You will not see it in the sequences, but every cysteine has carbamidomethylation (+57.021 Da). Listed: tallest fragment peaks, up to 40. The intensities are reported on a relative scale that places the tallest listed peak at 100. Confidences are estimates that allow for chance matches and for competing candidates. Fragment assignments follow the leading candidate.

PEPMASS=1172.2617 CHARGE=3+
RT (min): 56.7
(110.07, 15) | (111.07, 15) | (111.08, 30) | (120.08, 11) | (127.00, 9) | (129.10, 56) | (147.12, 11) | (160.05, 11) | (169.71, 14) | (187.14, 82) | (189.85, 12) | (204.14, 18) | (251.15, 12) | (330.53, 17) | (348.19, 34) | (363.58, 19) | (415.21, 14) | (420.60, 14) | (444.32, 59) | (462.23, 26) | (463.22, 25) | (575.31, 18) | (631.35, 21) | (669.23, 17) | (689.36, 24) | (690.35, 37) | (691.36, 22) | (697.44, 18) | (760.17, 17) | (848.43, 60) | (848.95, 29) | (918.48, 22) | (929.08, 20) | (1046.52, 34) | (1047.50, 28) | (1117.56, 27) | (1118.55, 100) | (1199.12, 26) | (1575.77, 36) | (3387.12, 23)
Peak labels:
204.14	y2
348.19	y4
463.22	y5
690.35	y7
1047.50	y10
1118.55	y11
1575.77	y16
251.15	b5(2+)
697.44	b7
631.35	b12(2+)
848.43	b16(2+)
1199.12	b23(2+)
129.10	y1-H2O
187.14	a2
110.07	H immonium
120.08	F immonium
Ranked matches: {"TIGTKPVAHIDQFTADMLGSAELAEEVNLN(+0.98)GSGK": 0.70, "TIGTKPVAHIDQFTADMLGSAELAEEVNLNGSGK at M+1": 0.15, "TIGTKPVAHIDQFTADMLGSAELAEEVN(+0.98)LNGSGK": 0.05}
Neutral mass: 3513.763 Da

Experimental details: Taxonomy: Homo sapiens. enzyme=trypsin. Fragmentation = HCD.